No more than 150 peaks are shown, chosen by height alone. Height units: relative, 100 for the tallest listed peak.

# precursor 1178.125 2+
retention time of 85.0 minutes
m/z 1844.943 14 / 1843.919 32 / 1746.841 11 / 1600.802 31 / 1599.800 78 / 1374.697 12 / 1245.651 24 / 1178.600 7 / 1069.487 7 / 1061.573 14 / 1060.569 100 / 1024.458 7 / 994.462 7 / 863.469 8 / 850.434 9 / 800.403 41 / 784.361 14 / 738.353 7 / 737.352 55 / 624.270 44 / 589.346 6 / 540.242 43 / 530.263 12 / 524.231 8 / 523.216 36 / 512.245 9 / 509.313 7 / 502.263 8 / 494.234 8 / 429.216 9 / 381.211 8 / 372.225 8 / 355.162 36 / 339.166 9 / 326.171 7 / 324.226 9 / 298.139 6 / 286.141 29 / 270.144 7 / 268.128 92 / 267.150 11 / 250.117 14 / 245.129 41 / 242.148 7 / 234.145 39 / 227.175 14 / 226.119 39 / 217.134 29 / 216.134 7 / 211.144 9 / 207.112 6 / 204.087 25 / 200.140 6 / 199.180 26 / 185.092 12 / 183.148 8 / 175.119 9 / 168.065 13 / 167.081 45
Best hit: IIPSTPFPQEGQPLILTC(+57.02)ESK
Conf.: 0.99
PTMs: carbamidomethylation on C18
Elemental formula: C106H171N25O33S
Explained intensity: 79%
Bond coverage: 12 of 20
Protein match: Cell adhesion molecule 2 (CADM2, A0ABI7VX82)
Residues: 301-321
Species: Felis catus
Measured neutral mass: 2354.235 Da
Residues whose order the peaks leave open: S4-T5, P6-F7, P8-Q9, G11-Q12, P13-L14, C18-E19, S20-K21
Fragment matches:
167.081 PS-18 internal
183.148 IP-28 internal
185.092 PS internal
199.180 a2
211.144 IP internal
216.134 y2-18
217.134 PF-28 internal
226.119 PQ internal
227.175 b2
234.145 y2
245.129 PF internal
268.128 PST-18 internal
286.141 PST internal
324.226 b3
355.162 PQE internal
523.216 y4
530.263 PSTPF internal
540.242 PQEGQ internal
624.270 y5
737.352 y6
738.353 y6 iso1
800.403 y14^2+
850.434 y7
1060.569 y9
1061.573 y9 iso1
1245.651 y11
1374.697 y12
1599.800 y14
1600.802 y14 iso1
1843.919 y16

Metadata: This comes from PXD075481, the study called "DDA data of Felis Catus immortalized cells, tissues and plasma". Sample: Felis catus. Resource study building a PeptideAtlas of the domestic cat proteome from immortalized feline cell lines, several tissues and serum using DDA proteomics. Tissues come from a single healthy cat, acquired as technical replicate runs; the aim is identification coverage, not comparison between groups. Conditions of this sample: material: brain tissue; health: healthy. Protease for the digest: trypsin. Precursors were fragmented using HCD; instrument: Q Exactive HF.